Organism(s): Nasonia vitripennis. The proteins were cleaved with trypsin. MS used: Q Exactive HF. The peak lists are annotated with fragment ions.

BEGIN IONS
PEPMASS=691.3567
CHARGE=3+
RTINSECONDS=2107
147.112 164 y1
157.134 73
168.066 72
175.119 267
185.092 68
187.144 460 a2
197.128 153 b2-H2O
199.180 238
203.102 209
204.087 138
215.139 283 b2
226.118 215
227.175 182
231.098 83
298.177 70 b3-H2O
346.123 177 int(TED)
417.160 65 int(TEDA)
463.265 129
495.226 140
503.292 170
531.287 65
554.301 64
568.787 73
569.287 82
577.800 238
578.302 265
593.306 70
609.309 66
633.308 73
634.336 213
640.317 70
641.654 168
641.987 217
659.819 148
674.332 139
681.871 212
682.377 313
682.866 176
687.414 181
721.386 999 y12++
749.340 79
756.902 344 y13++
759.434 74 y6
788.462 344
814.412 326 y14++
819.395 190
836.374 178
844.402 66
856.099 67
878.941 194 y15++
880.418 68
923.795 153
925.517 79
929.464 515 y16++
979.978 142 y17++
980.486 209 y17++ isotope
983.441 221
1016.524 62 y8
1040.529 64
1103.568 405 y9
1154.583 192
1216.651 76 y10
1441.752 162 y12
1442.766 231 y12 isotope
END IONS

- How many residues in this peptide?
  18 residues in total.

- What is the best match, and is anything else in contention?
  - ITTEDAPQISQEKENQLK | near certain, 99%